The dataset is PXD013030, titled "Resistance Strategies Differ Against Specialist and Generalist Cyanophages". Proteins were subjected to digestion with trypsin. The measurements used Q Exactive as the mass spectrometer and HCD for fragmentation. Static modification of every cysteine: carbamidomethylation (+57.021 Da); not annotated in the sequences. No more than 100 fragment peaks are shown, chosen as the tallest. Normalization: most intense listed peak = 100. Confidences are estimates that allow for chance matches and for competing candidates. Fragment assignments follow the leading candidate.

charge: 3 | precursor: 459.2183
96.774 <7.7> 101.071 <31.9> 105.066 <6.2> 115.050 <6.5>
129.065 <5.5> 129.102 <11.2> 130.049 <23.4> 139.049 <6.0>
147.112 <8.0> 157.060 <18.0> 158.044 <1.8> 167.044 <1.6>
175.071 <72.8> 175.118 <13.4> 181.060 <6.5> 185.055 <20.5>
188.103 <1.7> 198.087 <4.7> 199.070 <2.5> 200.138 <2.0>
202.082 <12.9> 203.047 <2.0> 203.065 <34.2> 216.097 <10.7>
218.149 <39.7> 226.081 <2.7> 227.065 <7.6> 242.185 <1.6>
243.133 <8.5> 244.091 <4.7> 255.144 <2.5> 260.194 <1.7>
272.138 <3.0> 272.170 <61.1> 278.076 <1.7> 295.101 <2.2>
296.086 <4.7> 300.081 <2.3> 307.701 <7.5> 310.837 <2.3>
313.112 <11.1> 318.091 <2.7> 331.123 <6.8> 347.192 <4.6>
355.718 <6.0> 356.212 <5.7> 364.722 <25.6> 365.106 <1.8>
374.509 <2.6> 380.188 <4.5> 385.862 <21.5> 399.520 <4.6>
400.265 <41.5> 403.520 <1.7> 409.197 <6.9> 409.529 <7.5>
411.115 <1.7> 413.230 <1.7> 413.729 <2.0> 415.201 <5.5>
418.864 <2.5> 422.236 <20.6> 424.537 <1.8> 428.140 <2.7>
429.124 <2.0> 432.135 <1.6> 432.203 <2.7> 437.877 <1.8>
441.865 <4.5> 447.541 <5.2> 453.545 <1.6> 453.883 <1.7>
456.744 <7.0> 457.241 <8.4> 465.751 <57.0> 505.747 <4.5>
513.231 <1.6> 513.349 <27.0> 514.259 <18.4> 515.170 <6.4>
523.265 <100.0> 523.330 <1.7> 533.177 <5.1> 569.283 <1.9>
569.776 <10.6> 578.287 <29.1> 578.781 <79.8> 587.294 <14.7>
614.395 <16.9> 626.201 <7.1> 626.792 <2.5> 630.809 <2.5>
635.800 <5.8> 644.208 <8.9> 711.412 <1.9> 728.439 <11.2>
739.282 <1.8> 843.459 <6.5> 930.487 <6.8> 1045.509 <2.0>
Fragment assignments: y1 = 175.118; y2 = 272.170; y3 = 400.265; y4 = 513.349; y5 = 614.395; y5^2 = 307.701; y6 = 728.439; y6^2 = 364.722; y7 = 843.459; y7^2 = 422.236; y8 = 930.487; y8^2 = 465.751; y9^2 = 523.265; y10^2 = 587.294; y11^2 = 630.809; b2 = 203.065; b3 = 331.123; b5 = 533.177; y2-17 = 255.144; y6-17 = 711.412; y6-18^2 = 355.718; y6-17^2 = 356.212; y7-18^2 = 413.230; y8-18^2 = 456.744; y8-17^2 = 457.241; y9-18^2 = 514.259; y10-18^2 = 578.287; y10-17^2 = 578.781; b2-18 = 185.055; b3-18 = 313.112; b4-18 = 428.140; b4-17 = 429.124; b5-18 = 515.170; a2 = 175.071; prec-17^3 = 453.545; internal SQ-28 = 188.103; internal SQ-18 = 198.087; internal SQ = 216.097; internal IK = 242.185; internal QD = 244.091; internal DSD-18 = 300.081; internal DSD = 318.091; internal DSDN = 432.135; imm(Q) = 101.071; prec-17^3+i = 453.883
Peptide matches: {"DSQDSDNTIKPR": "secure, 99%"}
Chemical formula: C54H90N18O24 | Precursor mass error: -3.2 ppm | Matched intensity: 71% | Backbone bonds with an ion: 11 of 11 | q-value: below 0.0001 | Order not shown by the fragments: none